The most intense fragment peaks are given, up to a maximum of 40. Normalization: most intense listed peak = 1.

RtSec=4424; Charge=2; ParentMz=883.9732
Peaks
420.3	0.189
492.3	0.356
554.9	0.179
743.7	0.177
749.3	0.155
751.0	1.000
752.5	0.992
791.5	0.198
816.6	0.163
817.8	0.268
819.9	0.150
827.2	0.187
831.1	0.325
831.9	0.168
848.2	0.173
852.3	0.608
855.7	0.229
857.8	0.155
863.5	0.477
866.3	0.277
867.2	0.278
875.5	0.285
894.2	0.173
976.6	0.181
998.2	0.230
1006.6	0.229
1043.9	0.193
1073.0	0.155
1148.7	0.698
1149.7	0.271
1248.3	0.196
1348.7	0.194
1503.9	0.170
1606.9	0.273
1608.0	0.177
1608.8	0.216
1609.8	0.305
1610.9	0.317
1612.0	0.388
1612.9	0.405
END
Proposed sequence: (tmtpro)-DESLNIFQNLNR
Match confidence: highly likely, 90%
Other contenders: none close
Elemental formula: C70[13C]7H124N20[15N]2O25; Monoisotopic mass: 1765.9284 Da; Mass error: +2.0 ppm; Backbone bonds with an ion: 4 of 11; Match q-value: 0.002; Protein: Rod cGMP-specific 3',5'-cyclic phosphodiesterase subunit alpha (PDE6A, P16499); Organism: Homo sapiens; Stretches of unproven order: E2-L4, F7-R12
Identified fragments:
  791.5 y(6)
  420.3 b(1)
  749.3 b(4)
  863.5 b(5)
  976.6 b(6)
  1348.7 b(9)-NH3

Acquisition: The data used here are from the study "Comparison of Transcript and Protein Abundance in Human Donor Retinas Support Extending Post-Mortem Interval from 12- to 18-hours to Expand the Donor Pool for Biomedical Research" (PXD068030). organism=Homo sapiens. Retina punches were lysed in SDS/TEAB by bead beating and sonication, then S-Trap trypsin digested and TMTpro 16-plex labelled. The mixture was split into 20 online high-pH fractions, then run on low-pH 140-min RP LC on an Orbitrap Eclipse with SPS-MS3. Sample details: material: retina (macular punch inferior to fovea); mixed in multiplex: post-mortem interval 12 h and 18 h, 7 donors; fraction: high pH fraction 50% acetonitrile. The proteins had been digested by trypsin. Fragmentation: CID; instrument: Orbitrap Eclipse. The fragment scans are low resolution (about ±0.5 m/z).